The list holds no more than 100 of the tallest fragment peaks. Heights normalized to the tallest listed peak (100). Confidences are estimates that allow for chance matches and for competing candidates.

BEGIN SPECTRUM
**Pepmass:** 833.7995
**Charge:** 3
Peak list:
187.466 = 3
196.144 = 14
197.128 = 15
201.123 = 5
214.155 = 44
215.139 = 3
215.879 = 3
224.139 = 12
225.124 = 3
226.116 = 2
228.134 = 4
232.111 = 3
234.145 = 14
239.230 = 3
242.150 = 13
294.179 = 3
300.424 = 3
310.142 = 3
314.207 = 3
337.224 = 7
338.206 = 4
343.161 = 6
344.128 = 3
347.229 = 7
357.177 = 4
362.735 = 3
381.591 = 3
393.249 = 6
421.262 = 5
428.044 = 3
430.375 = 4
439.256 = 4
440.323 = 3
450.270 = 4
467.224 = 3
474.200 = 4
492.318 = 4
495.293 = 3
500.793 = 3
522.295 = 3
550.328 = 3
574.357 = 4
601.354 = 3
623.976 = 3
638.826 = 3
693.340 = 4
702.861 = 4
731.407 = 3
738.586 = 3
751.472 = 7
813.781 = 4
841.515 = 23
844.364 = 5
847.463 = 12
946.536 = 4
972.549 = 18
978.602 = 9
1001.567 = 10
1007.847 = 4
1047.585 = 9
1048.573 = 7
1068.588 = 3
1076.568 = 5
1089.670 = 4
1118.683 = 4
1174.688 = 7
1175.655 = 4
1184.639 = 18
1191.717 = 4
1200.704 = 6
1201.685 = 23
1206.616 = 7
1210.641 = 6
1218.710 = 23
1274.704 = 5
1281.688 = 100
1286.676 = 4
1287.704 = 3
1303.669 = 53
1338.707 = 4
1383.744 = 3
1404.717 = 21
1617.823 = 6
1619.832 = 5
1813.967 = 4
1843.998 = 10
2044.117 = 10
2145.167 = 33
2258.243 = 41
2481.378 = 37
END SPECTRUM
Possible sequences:
#1 QIITTVLLNVTPPDMPGINLISK and a sodium ion in place of a proton (+21.982 Da), position not fixed by the fragments (prob. 90%)
Source protein: DNA-directed RNA polymerase I subunit RPA190 (RPA190, P10964)
Position in protein: 730-752
Measured neutral mass: 2498.377 Da
Assigned peaks:
mz,ion
197.128,int(IT-18)
201.123,int(TV)
214.155,a_2
215.139,int(IT)
224.139,b_2-18
225.124,b_2-17
228.134,int(LN)
234.145,y_2
242.150,b_2
314.207,int(TVL)
337.224,b_3-18
338.206,b_3-17
347.229,y_3
421.262,y_8^2
439.256,b_4-17
495.293,int(PGINL)
574.357,y_5
702.861,y_13^2
751.472,b_7-18
841.515,y_8
972.549,y_9
978.602,b_9-18
1206.616,y_11
1303.669,y_12
1404.717,y_13
1617.823,y_15
1843.998,y_17
2044.117,y_19
2145.167,y_20
2258.243,y_21

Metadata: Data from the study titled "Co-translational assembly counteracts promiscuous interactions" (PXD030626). The sample comes from Saccharomyces cerevisiae. Sample conditions: material: affinity pull-down eluate. Enzyme: trypsin. Instrument = Orbitrap Fusion Lumos. Fragments with a clear isotope pattern were recalculated as singly charged ions.